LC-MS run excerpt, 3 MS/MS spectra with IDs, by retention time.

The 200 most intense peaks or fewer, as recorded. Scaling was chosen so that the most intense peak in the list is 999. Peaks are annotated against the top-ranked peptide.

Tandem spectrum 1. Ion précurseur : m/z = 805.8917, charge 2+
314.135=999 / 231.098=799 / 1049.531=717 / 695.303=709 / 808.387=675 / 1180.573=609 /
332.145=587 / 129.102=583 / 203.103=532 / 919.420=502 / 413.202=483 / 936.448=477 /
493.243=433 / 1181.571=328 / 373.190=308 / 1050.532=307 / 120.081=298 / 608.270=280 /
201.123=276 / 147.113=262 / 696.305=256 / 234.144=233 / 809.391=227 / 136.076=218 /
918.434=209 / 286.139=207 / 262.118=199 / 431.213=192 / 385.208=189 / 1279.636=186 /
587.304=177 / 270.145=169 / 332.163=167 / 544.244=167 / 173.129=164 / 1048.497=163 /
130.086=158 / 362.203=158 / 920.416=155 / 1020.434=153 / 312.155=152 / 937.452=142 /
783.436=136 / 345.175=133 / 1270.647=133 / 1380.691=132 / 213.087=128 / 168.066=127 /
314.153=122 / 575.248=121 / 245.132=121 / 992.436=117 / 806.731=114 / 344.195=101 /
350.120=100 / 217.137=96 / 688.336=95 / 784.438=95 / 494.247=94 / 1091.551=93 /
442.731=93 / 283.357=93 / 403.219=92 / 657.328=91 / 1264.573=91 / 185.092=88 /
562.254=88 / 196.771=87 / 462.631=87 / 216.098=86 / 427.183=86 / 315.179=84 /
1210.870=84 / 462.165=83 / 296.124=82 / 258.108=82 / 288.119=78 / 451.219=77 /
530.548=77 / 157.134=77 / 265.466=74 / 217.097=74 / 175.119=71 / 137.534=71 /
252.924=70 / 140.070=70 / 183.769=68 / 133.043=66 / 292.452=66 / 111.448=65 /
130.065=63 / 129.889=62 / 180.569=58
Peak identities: 147.113 (y1+); 234.144 (y2+); 362.203 (y3+); 493.243 (y4+); 608.270 (y5+); 695.303 (y6+); 808.387 (y7+); 936.448 (y8+); 1049.531 (y9+); 1180.573 (y10+); 1279.636 (y11+); 1380.691 (y12+); 231.098 (b2+); 332.145 (b3+); 431.213 (b4+); 562.254 (b5+); 129.102 (y1-H2O+); 130.086 (y1-NH3+); 344.195 (y3-H2O+); 345.175 (y3-NH3+); 918.434 (y8-H2O+); 919.420 (y8-NH3+); 213.087 (b2-H2O+); 314.135 (b3-H2O+); 413.202 (b4-H2O+); 544.244 (b5-H2O+); 657.328 (b6-H2O+); 203.103 (a2+); 403.219 (a4+); 173.129 (int(TV-CO)); 201.123 (int(TV)); 216.098 (int(QS)); 217.137 (int(ML-CO)); 245.132 (int(ML)); 314.153 (int(TVM-H2O)); 332.163 (int(TVM)); 373.190 (int(MLQ)); 462.165 (int(SDMQ)); 494.247 (y4+ isotope); 696.305 (y6+ isotope); 809.391 (y7+ isotope); 920.416 (y8-NH3+ isotope); 937.452 (y8+ isotope); 1050.532 (y9+ isotope); 1181.571 (y10+ isotope)
Call: TETVMLQISDMQSK (prob. 99%)

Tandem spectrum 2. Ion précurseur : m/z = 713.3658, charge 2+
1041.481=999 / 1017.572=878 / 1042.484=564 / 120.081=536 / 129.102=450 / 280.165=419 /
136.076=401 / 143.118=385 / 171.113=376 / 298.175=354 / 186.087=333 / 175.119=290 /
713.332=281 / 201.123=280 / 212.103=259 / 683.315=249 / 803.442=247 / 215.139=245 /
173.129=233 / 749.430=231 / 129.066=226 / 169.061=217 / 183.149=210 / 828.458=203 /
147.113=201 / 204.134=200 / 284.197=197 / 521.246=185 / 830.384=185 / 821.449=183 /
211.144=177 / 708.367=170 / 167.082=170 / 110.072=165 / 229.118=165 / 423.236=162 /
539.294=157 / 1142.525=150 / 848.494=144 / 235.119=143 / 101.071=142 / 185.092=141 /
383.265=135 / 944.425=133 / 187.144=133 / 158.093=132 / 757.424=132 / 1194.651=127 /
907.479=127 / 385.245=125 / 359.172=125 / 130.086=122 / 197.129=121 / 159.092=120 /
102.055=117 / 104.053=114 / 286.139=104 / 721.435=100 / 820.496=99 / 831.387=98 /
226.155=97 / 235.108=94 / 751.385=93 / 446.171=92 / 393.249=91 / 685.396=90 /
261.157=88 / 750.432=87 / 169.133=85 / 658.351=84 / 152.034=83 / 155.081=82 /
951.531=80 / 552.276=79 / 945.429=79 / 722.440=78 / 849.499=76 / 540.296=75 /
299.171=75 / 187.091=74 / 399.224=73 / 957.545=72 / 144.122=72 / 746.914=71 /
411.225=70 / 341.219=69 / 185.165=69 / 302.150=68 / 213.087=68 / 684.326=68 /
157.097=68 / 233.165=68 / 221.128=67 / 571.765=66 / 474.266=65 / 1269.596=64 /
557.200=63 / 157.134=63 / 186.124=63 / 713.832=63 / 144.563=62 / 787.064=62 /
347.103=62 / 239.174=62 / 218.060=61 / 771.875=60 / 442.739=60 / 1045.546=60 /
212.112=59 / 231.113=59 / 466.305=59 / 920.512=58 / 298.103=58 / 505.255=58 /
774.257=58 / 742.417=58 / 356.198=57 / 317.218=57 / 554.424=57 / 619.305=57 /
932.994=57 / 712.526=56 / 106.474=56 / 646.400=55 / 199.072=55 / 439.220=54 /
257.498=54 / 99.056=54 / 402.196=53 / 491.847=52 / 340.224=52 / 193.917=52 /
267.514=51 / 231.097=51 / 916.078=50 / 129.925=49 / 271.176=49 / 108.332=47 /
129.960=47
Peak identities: 175.119 (y1+); 423.236 (y3+); 552.276 (y4+); 683.315 (y5+); 830.384 (y6+); 944.425 (y7+); 1041.481 (y8+); 521.246 (y8++); 1142.525 (y9+); 571.765 (y9++); 171.113 (b2+); 284.197 (b3+); 385.245 (b4+); 158.093 (y1-NH3+); 619.305 (y10-H2O++); 143.118 (a2+); 359.172 (int(PNF)); 102.055 (immonium E); 104.053 (immonium M); 120.081 (immonium F); 144.122 (a2+ isotope); 831.387 (y6+ isotope); 945.429 (y7+ isotope); 1042.484 (y8+ isotope)
Call: GILTPNFMEFTR (prob. 99%)

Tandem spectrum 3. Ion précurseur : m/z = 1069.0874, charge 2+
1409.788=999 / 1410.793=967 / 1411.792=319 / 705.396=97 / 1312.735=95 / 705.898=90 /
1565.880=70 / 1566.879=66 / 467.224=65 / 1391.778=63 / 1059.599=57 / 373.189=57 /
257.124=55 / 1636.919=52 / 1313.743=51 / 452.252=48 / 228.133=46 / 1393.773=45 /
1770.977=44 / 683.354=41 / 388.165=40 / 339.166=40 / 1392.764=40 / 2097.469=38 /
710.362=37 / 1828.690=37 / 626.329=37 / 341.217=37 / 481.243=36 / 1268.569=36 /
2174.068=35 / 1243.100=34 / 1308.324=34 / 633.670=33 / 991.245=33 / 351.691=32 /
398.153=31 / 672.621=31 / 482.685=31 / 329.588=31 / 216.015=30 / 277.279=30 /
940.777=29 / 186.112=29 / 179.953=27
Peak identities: 1059.599 (y10+); 1312.735 (y13+); 1409.788 (y14+); 705.396 (y14++); 1565.880 (y16+); 1636.919 (y17+); 373.189 (b3+); 1391.778 (y14-H2O+); 1392.764 (y14-NH3+); 710.362 (b7-H2O+); 228.133 (int(NI)); 257.124 (int(QQ)); 388.165 (int(MQQ)); 705.898 (y14++ isotope); 1313.743 (y13+ isotope); 1393.773 (y14-NH3+ isotope); 1410.793 (y14+ isotope); 1411.792 (y14+ 2nd isotope); 1566.879 (y16+ isotope)
Call: LMQQAGVPPGVVNIVFGTGPR (prob. 90%)

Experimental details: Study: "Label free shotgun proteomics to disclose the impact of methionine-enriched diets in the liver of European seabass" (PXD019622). The sample was taken from Dicentrarchus labrax. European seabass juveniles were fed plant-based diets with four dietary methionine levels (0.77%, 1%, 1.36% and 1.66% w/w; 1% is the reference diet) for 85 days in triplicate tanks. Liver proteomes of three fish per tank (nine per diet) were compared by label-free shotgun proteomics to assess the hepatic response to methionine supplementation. Sample details: material: liver; time: 85 days of feeding. The proteins were cleaved with trypsin. Mass spectrometer used: Q Exactive.